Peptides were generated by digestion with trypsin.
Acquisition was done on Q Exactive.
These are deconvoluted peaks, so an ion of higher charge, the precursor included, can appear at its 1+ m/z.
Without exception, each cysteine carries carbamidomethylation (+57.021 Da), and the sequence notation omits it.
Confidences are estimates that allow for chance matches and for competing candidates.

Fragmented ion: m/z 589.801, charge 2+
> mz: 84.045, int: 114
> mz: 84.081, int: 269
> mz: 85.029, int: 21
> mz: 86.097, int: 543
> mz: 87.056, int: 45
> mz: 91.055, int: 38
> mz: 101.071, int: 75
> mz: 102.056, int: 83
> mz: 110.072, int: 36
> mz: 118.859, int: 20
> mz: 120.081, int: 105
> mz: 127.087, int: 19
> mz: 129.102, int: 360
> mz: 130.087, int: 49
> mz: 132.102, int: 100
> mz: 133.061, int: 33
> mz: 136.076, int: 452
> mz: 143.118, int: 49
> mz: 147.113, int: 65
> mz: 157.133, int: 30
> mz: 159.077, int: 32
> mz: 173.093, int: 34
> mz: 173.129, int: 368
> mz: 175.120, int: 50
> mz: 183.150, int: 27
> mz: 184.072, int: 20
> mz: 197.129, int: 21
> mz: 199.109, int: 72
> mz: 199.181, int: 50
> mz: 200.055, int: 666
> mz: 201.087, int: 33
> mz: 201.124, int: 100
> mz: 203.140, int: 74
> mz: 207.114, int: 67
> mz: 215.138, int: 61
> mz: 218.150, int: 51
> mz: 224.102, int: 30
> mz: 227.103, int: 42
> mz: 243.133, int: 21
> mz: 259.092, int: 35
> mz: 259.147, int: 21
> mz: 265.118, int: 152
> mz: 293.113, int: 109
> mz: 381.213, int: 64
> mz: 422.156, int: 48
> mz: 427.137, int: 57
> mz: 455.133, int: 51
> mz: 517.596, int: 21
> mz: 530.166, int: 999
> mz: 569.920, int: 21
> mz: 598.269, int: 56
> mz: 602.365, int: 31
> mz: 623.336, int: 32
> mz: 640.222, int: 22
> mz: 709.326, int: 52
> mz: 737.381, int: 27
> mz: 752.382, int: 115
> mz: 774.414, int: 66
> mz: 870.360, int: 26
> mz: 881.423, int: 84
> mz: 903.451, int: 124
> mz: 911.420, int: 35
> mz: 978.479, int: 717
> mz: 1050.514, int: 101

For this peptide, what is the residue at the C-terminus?
Lysine, i.e. K.

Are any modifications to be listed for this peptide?
Yes, as follows: deamidation on Q5.

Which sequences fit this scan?
  TVPEQ[+0.9840]LEYAK [confident]

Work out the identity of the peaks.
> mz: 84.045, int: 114 imm(E-H2O)
> mz: 84.081, int: 269 imm(K-NH3)
> mz: 85.029, int: 21 ?
> mz: 86.097, int: 543 imm(L/I)
> mz: 87.056, int: 45 ?
> mz: 91.055, int: 38 ?
> mz: 101.071, int: 75 ?
> mz: 102.056, int: 83 imm(E)
> mz: 110.072, int: 36 ?
> mz: 118.859, int: 20 ?
> mz: 120.081, int: 105 ?
> mz: 127.087, int: 19 ?
> mz: 129.102, int: 360 y1-H2O
> mz: 130.087, int: 49 y1-NH3
> mz: 132.102, int: 100 ?
> mz: 133.061, int: 33 ?
> mz: 136.076, int: 452 imm(Y)
> mz: 143.118, int: 49 ?
> mz: 147.113, int: 65 y1
> mz: 157.133, int: 30 ?
> mz: 159.077, int: 32 ?
> mz: 173.093, int: 34 ?
> mz: 173.129, int: 368 a2
> mz: 175.120, int: 50 ?
> mz: 183.150, int: 27 ?
> mz: 184.072, int: 20 ?
> mz: 197.129, int: 21 ?
> mz: 199.109, int: 72 ?
> mz: 199.181, int: 50 ?
> mz: 200.055, int: 666 ?
> mz: 201.087, int: 33 ?
> mz: 201.124, int: 100 b2
> mz: 203.140, int: 74 ?
> mz: 207.114, int: 67 ?
> mz: 215.138, int: 61 ?
> mz: 218.150, int: 51 y2
> mz: 224.102, int: 30 ?
> mz: 227.103, int: 42 ?
> mz: 243.133, int: 21 ?
> mz: 259.092, int: 35 ?
> mz: 259.147, int: 21 ?
> mz: 265.118, int: 152 ?
> mz: 293.113, int: 109 ?
> mz: 381.213, int: 64 y3
> mz: 422.156, int: 48 ?
> mz: 427.137, int: 57 ?
> mz: 455.133, int: 51 ?
> mz: 517.596, int: 21 ?
> mz: 530.166, int: 999 ?
> mz: 569.920, int: 21 ?
> mz: 598.269, int: 56 int. PEQ[+0.9840]LE
> mz: 602.365, int: 31 ?
> mz: 623.336, int: 32 y5
> mz: 640.222, int: 22 ?
> mz: 709.326, int: 52 ?
> mz: 737.381, int: 27 ?
> mz: 752.382, int: 115 y6
> mz: 774.414, int: 66 ?
> mz: 870.360, int: 26 ?
> mz: 881.423, int: 84 y7
> mz: 903.451, int: 124 ?
> mz: 911.420, int: 35 ?
> mz: 978.479, int: 717 y8
> mz: 1050.514, int: 101 ?